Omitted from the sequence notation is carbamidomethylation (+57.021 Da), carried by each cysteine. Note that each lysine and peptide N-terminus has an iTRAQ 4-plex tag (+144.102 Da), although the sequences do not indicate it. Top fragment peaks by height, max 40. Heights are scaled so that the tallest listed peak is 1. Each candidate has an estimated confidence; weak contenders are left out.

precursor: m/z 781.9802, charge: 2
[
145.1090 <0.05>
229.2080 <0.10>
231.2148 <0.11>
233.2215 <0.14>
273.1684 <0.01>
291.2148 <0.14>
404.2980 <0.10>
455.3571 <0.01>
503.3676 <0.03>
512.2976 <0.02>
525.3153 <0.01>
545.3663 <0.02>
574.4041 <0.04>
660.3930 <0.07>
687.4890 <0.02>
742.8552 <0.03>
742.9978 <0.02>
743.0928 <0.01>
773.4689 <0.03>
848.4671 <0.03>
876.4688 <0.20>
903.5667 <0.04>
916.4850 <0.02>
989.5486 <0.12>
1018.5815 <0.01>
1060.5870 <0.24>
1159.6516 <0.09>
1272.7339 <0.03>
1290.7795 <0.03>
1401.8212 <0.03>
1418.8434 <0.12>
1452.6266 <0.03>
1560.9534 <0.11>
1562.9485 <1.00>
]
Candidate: QKDSEIAVLK
Confidence: 99%
PTMs: only the fixed ones
Elemental formula: C61[13C]9H123N16[15N]3O20
Mass error: +3.4 ppm
Explained intensity: 75%
Cleavages seen: 8 of 9
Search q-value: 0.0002
Source protein: DNA-binding protein (E8M63_04575, A0A1D3ENE8)
Protein positions: 110-119
Precursor neutral mass: 1561.946 Da
Order taken from the database: S4-E5
Ion assignments:
[
145.1090 <0.05> tag ion
229.2080 <0.10> unknown
231.2148 <0.11> unknown
233.2215 <0.14> unknown
273.1684 <0.01> b1
291.2148 <0.14> y1
404.2980 <0.10> y2
455.3571 <0.01> unknown
503.3676 <0.03> y3
512.2976 <0.02> unknown
525.3153 <0.01> unknown
545.3663 <0.02> b2
574.4041 <0.04> y4
660.3930 <0.07> b3
687.4890 <0.02> y5
742.8552 <0.03> unknown
742.9978 <0.02> unknown
743.0928 <0.01> unknown
773.4689 <0.03> precursor-NH3++
848.4671 <0.03> a5
876.4688 <0.20> b5
903.5667 <0.04> y7
916.4850 <0.02> unknown
989.5486 <0.12> b6
1018.5815 <0.01> y8
1060.5870 <0.24> b7
1159.6516 <0.09> b8
1272.7339 <0.03> b9
1290.7795 <0.03> y9
1401.8212 <0.03> unknown
1418.8434 <0.12> unknown
1452.6266 <0.03> unknown
1560.9534 <0.11> unknown
1562.9485 <1.00> precursor
]

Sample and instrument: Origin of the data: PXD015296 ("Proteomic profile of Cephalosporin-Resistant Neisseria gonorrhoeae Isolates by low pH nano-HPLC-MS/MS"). The material is from Neisseria gonorrhoeae. Sample conditions: material: cells; medium: GC agar; time: 20 h growth; extract: whole-cell lysate, tryptic peptides; itraq channels: reference strain ATCC 49226 (114) and three cephalosporin-resistant clinical isolates (115, 116, 117). Digest: trypsin. The experiment used Q Exactive as its mass spectrometer.